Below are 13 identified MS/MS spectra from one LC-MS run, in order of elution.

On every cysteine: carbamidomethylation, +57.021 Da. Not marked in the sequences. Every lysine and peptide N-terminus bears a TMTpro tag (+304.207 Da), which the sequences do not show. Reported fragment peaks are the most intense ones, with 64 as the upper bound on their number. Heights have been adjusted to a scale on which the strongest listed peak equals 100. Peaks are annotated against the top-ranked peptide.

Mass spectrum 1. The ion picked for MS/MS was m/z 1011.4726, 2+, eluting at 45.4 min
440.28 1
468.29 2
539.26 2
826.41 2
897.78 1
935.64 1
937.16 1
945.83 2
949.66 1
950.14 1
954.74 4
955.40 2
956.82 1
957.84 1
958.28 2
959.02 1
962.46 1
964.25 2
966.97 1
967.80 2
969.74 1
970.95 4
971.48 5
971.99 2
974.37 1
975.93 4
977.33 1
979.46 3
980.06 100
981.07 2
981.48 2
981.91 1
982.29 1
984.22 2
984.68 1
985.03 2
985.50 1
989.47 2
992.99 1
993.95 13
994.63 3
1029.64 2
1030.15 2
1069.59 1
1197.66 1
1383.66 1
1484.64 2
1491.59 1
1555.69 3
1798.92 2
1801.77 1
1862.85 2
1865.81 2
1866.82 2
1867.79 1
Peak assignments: none made
Ranked matches: {"YATGEQNM(ox)SCLGGASR": "good"}

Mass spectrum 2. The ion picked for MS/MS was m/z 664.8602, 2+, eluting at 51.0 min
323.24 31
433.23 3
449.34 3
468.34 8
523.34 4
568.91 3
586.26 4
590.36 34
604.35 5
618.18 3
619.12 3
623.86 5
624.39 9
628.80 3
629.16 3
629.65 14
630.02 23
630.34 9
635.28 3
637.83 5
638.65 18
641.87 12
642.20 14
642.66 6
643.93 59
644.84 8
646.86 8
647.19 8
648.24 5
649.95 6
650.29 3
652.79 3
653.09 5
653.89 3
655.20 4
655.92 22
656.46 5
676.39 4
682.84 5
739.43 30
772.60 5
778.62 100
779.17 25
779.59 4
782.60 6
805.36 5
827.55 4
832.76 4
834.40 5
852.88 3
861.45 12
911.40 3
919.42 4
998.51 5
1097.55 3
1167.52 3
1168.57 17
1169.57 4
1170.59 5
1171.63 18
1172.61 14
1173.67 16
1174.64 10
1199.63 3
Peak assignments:
- 590.36: y6+
- 861.45: y9+ +GVD
- 468.34: b1+ +Y
- 624.39: b3+ +GV
- 739.43: b4+ +D
- 998.51: b7+ +TSA
- 1097.55: b8+ +V
- 655.92: p-H2O++
Ranked matches: {"YGVDTSAVGR": "good"}

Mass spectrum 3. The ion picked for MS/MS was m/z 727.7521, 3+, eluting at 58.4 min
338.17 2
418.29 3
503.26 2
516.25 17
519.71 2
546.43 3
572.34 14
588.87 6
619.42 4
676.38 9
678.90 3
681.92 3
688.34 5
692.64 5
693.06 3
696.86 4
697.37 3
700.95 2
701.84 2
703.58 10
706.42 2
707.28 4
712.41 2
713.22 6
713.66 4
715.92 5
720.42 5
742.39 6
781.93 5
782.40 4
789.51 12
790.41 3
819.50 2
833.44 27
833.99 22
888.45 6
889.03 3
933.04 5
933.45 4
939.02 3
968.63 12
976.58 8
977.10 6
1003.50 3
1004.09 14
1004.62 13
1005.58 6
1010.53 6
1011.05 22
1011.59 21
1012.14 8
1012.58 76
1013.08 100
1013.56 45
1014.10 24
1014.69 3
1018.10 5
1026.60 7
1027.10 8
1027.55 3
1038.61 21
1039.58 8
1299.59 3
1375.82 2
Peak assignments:
- 742.39: y8+
- 1038.61: y12+
- 519.71: y12++
- 696.86: y15++ +PTR
- 781.93: y17++ +GL
- 619.42: b3+ +TNV
- 676.38: b4+ +G
- 789.51: b5+ +L
- 572.34: b8++ +PTR
- 720.42: b12++
- 933.04: b17++
- 968.63: b18++ +A
- 1004.09: b19++ +A
- 503.26: b2-NH3+
- 790.41: b5+ M+1
- 1039.58: y12+ M+1
Ranked matches: {"TNVGLPTRPGAAPIGSAAAR": "good"}

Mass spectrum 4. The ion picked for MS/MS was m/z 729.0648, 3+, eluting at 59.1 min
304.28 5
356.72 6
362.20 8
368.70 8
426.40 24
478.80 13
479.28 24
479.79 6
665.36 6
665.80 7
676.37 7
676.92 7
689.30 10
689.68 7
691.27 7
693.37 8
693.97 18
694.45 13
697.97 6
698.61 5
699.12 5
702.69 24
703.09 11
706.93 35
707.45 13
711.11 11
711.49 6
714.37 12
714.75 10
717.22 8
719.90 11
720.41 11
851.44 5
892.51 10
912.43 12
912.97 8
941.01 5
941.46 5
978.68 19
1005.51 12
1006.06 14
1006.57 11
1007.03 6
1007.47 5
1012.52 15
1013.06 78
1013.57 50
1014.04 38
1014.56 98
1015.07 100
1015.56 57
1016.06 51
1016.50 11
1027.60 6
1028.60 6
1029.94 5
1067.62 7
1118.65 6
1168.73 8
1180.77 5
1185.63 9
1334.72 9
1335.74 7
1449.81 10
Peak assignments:
- 304.28: y2++ +KR
- 368.70: y3++ +E
- 851.44: y4+ +D
- 1067.62: y6+ +TD
- 1180.77: y7+ +I
- 912.43: y13++
- 362.20: b1+ +G
- 892.51: b6+
- 1005.51: b7+ +L
- 1118.65: b8+ +I
- 1334.72: b10+ +TD
- 1449.81: b11+ +D
- 1006.06: b13++ +EK
- 1335.74: b10+ M+1
Ranked matches: {"GPTTCALITDDEKR": "good"}

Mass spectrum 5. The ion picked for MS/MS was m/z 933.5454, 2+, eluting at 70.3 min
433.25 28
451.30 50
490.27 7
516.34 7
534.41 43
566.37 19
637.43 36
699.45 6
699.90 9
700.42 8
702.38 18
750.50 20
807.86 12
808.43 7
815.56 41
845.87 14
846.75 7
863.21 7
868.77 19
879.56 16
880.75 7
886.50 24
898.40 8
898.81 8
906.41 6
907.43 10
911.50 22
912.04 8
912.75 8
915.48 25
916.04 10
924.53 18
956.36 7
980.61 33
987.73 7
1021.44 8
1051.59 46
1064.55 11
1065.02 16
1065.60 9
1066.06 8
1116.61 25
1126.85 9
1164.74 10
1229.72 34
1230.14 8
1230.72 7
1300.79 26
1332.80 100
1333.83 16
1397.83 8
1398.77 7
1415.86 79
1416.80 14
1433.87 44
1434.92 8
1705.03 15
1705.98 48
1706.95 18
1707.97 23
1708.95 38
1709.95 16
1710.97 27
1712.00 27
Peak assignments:
- 451.30: y1+ +K
- 566.37: y2+ +D
- 637.43: y3+ +A
- 750.50: y4+ +I
- 879.56: y5+ +E
- 980.61: y6+ +T
- 1051.59: y7+ +A
- 1164.74: y8+ +I
- 1332.80: y10+ +PA
- 1433.87: y11+ +T
- 433.25: b1+ +Q
- 534.41: b2+ +T
- 702.38: b4+ +PA
- 815.56: b5+ +I
- 886.50: b6+ +A
- 987.73: b7+ +T
- 1116.61: b8+ +E
- 1229.72: b9+ +I
- 1300.79: b10+ +A
- 1415.86: b11+ +D
- 516.34: b2-H2O+
- 1397.83: b11-H2O+
- 924.53: p-H2O++
- 880.75: y5+ M+1
- 1333.83: y10+ M+1
- 1434.92: y11+ M+1
Ranked matches: {"QTPAIATEIADK": "firm"}

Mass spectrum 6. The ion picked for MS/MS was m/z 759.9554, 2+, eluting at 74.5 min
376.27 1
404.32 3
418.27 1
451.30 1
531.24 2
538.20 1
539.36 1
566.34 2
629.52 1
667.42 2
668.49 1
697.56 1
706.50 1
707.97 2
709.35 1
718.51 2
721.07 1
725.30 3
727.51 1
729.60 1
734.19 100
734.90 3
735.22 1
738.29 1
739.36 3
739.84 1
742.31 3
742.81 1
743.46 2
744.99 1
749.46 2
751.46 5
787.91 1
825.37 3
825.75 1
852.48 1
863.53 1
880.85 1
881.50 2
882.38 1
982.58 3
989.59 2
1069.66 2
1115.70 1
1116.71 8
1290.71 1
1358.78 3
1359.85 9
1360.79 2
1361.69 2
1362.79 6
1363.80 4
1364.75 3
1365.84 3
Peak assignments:
- 404.32: b1+ +V
- 739.36: b4+ +SFT
Ranked matches: {"VSFTLESK": "good"}

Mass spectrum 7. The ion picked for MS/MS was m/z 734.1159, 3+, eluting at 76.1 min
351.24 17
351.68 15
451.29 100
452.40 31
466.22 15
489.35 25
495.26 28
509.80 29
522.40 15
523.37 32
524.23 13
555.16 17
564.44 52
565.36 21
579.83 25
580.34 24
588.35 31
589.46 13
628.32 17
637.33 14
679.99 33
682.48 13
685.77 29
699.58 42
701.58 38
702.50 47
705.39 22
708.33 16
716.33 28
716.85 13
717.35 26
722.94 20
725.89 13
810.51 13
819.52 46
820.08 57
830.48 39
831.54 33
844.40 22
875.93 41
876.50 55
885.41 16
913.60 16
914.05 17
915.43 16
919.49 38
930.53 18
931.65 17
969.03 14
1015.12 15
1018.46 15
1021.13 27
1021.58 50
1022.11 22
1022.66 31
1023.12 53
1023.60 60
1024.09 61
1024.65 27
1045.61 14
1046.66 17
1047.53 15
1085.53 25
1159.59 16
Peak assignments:
- 451.29: y1+ +K
- 564.44: y2+ +L
- 701.58: y3+ +H
- 351.24: y3++
- 830.48: y4+ +E
- 699.58: y10++
- 489.35: b2+ +AI
- 588.35: b3+ +V
- 1045.61: b8+
- 523.37: b8++
- 579.83: b9++ +I
- 875.93: b14++
- 452.40: y1+ M+1
- 565.36: y2+ M+1
- 589.46: b3+ M+1
Ranked matches: {"AIVQSQGGILVEHLK": "firm"}

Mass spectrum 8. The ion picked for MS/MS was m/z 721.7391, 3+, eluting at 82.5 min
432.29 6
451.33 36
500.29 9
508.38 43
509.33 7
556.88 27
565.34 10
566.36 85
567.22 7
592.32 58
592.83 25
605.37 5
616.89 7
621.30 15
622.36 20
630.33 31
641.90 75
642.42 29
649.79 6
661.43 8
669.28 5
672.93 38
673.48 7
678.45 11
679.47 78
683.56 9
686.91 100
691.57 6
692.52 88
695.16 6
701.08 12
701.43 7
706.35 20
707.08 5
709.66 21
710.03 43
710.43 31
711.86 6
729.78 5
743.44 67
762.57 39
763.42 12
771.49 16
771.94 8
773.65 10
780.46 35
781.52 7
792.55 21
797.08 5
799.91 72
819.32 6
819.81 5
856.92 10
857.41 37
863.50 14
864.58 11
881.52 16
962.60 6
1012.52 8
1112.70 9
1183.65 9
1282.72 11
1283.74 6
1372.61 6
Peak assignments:
- 451.33: y1+ +K
- 508.38: y2+ +G
- 622.36: y3+ +N
- 780.46: y5+ +GT
- 881.52: y6+ +T
- 500.29: b7++
- 1112.70: b8+ +L
- 556.88: b8++
- 1183.65: b9+ +A
- 592.32: b9++
- 1282.72: b10+ +V
- 641.90: b10++
- 692.52: b11++ +T
- 771.49: b13++ +GT
- 857.41: b15++ +NG
- 605.37: y3-NH3+
- 706.35: y4-NH3+
- 863.50: y6-H2O+
- 962.60: y7-H2O+
- 683.56: b11-H2O++
- 711.86: b12-H2O++
- 762.57: b13-H2O++
- 509.33: y2+ M+1
- 781.52: y5+ M+1
- 1283.74: b10+ M+1
Ranked matches: {"GPDAAPWLAVTGTNGK": "good"}

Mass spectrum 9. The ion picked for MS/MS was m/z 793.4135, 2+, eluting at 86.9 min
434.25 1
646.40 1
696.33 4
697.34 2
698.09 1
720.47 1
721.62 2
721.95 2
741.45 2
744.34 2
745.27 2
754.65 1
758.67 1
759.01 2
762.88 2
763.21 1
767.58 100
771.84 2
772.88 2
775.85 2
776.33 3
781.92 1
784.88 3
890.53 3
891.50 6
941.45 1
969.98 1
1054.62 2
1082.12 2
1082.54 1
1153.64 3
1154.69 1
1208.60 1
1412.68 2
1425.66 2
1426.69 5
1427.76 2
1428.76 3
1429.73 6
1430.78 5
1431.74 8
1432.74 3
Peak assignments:
- 890.53: y8+
- 696.33: b3+ +EFD
- 697.34: b3+ M+1
Ranked matches: {"EFDMLLTAGER": "good"}

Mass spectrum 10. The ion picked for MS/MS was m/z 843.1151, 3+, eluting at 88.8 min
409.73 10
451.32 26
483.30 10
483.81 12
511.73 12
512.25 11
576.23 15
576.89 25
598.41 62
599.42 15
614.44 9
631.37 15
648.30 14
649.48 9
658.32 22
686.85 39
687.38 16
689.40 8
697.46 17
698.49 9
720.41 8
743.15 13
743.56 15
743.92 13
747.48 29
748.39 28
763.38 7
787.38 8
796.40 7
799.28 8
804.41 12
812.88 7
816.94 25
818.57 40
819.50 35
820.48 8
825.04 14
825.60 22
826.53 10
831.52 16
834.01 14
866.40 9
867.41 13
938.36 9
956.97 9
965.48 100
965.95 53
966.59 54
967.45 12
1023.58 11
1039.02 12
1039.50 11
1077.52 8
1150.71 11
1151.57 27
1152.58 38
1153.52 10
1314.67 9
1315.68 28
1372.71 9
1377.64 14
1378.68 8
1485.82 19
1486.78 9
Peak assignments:
- 451.32: y1+ +K
- 598.41: y2+ +F
- 697.46: y3+ +V
- 825.60: y4+ +Q
- 938.36: y5+ +L
- 1150.71: y7+ +PD
- 1077.52: b7+
- 1377.64: b10+ +ADN
- 689.40: b10++
- 965.48: b15++
- 1039.02: b16++ +F
- 599.42: y2+ M+1
- 698.49: y3+ M+1
- 826.53: y4+ M+1
- 1378.68: b10+ M+1
Ranked matches: {"AWESGELADNPDLQVFK": "good"}

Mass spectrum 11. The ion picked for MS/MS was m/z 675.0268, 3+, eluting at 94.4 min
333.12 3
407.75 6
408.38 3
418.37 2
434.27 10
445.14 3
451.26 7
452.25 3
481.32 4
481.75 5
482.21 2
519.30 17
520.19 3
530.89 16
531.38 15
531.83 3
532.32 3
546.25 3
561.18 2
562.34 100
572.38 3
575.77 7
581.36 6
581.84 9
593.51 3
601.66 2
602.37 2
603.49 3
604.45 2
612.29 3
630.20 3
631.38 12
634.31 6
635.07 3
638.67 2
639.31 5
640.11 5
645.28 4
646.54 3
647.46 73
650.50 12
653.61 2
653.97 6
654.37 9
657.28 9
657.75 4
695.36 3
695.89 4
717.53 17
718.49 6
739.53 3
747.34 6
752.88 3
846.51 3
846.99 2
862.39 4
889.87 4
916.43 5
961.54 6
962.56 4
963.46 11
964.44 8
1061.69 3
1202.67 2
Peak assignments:
- 333.12: y3+ +SAR
- 519.30: y5+ +GE
- 634.31: y6+ +D
- 747.34: y7+ +L
- 862.39: y8+ +D
- 963.46: y9+ +T
- 653.97: y12++ +PFV
- 418.37: b1+ +I
- 602.37: b3+ +AL
- 717.53: b4+ +D
- 961.54: b6+ +PF
- 530.89: b7++ +V
- 581.84: b8++ +T
- 520.19: y5+ M+1
- 718.49: b4+ M+1
- 962.56: b6+ M+1
- 964.44: y9+ M+1
Ranked matches: {"IALDPFVTDLDGESAR": "good"}

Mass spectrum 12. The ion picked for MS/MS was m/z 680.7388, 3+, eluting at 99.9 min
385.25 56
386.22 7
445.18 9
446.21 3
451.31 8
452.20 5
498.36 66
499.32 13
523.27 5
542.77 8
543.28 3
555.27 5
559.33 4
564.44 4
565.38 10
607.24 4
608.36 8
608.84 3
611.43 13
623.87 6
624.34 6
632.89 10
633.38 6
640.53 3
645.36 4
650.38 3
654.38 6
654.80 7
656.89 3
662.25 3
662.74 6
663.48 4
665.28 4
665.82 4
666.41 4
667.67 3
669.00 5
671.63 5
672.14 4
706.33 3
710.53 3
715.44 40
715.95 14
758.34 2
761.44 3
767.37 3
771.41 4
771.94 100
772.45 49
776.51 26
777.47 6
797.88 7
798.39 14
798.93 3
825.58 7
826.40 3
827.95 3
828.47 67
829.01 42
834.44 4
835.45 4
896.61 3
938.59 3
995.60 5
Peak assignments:
- 385.25: y3+ +PLR
- 498.36: y4+ +L
- 611.43: y5+ +L
- 710.53: y6+ +V
- 825.58: y7+ +D
- 938.59: y8+ +L
- 995.60: y9+ +G
- 632.89: y12++ +PAT
- 776.51: b5+
- 715.44: b12++
- 771.94: b13++ +L
- 828.47: b14++ +L
- 542.77: b9-H2O++
- 386.22: y3+ M+1
- 499.32: y4+ M+1
- 777.47: b5+ M+1
- 826.40: y7+ M+1
Ranked matches: {"IDATAPATGLDVLLPLR": "firm"}

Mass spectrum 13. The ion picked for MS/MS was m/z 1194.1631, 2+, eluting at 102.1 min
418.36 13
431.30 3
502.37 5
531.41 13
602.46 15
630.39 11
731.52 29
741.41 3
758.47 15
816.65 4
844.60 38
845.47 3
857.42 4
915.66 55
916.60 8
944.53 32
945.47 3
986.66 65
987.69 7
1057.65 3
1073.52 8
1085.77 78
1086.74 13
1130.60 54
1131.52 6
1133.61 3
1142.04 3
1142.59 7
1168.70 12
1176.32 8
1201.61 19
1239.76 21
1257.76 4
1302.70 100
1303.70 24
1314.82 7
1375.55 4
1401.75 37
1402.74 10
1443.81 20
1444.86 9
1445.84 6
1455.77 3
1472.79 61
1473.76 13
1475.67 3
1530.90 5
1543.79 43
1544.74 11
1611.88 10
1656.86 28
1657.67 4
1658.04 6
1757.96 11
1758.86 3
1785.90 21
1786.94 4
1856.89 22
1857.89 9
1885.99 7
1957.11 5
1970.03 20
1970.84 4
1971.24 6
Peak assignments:
- 431.30: y3+ +QQR
- 502.37: y4+ +A
- 630.39: y6+ +GA
- 758.47: y7+ +Q
- 857.42: y8+ +V
- 944.53: y9+ +S
- 1073.52: y10+ +E
- 1130.60: y11+ +G
- 1201.61: y12+ +A
- 1302.70: y13+ +T
- 1401.75: y14+ +V
- 1472.79: y15+ +A
- 1543.79: y16+ +A
- 1656.86: y17+ +L
- 1785.90: y18+ +E
- 1856.89: y19+ +A
- 1970.03: y20+ +L
- 418.36: b1+ +L
- 531.41: b2+ +L
- 602.46: b3+ +A
- 731.52: b4+ +E
- 844.60: b5+ +L
- 915.66: b6+ +A
- 986.66: b7+ +A
- 1085.77: b8+ +V
- 1257.76: b10+ +TA
- 1314.82: b11+ +G
- 1443.81: b12+ +E
- 1530.90: b13+ +S
- 1757.96: b15+ +VQ
- 1885.99: b17+ +GA
- 1957.11: b18+ +A
- 741.41: y7-NH3+
- 1455.77: y15-NH3+
- 1168.70: b9-H2O+
- 1239.76: b10-H2O+
- 1611.88: b14-H2O+
- 816.65: a5+
- 1057.65: a8+
- 845.47: b5+ M+1
- 916.60: b6+ M+1
- 945.47: y9+ M+1
- 987.69: b7+ M+1
- 1086.74: b8+ M+1
- 1131.52: y11+ M+1
- 1303.70: y13+ M+1
- 1402.74: y14+ M+1
- 1444.86: b12+ M+1
- 1473.76: y15+ M+1
- 1544.74: y16+ M+1
- 1657.67: y17+ M+1
- 1758.86: b15+ M+1
- 1786.94: y18+ M+1
- 1857.89: y19+ M+1
- 1970.84: y20+ M+1
Ranked matches: {"LLAELAAVTAGESVQGAAQQR": "firm"}

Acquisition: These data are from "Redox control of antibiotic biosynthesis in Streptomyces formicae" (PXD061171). organism=Streptomyces formicae. The sample: material: whole-cell biomass; medium: SFM agar; time: 5 days growth. enzyme=trypsin. Acquisition: CID on Orbitrap Eclipse. MS2 resolution: low (0.5 m/z tolerance).